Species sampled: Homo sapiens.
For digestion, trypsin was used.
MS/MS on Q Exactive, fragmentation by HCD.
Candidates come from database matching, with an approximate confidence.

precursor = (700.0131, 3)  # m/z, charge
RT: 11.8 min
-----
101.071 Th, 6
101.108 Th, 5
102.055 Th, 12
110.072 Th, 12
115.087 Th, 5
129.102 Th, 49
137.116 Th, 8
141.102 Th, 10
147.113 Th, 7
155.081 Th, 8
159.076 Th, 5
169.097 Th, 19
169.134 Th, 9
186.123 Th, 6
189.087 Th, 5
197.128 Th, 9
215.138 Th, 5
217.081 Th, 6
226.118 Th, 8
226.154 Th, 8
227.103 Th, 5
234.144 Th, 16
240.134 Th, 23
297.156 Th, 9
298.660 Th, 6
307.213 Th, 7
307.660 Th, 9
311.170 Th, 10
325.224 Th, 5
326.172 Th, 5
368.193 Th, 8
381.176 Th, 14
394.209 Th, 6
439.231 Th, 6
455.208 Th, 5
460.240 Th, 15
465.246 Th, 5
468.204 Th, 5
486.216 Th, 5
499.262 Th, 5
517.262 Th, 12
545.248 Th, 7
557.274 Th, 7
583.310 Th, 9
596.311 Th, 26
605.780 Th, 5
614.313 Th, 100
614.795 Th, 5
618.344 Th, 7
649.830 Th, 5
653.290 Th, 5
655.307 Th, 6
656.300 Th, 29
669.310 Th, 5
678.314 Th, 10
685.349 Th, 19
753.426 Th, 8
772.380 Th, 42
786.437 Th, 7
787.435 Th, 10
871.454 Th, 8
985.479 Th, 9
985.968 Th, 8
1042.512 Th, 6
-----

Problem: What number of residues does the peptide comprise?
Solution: 20 residues long.

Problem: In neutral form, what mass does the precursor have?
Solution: M = (m/z − 1.00728) × 3 = 2097.017 Da.

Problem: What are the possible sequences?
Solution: KPVEEKSEEGNVSAPGPESK
Assignment confidence: 99%

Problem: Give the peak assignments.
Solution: y6 614.313 | y1-H2O 129.102 | y8 772.380 | y7 685.349 | AP internal 169.097 | y2 234.144 | y4 460.240 | PGPE internal 381.176 | y5 517.262 | E immonium 102.055 | AP-CO internal 141.102 | PV internal 197.128 | PV-CO internal 169.134 | b5 583.310 | y6^2+ 307.660 | APG internal 226.118 | PG internal 155.081 | b2 226.154 | y9 871.454 | b10^2+ 557.274 | y1 147.113 | b3-H2O 307.213 | SE internal 217.081 | y11 1042.512 | PE internal 227.103 | b3 325.224 | PVE internal 326.172 | PGPES internal 468.204 | SE-CO internal 189.087 | SA internal 159.076 | b11-NH3^2+ 605.780 | a1 101.108

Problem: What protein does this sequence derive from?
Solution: Histone-lysine N-methyltransferase 2A (KMT2A, Q03164), residues 1265 to 1284.

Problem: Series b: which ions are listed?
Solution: b2, b3, b5 and b10.

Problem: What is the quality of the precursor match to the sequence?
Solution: That is an error of -2.4 ppm, since the calculated m/z is 700.0148.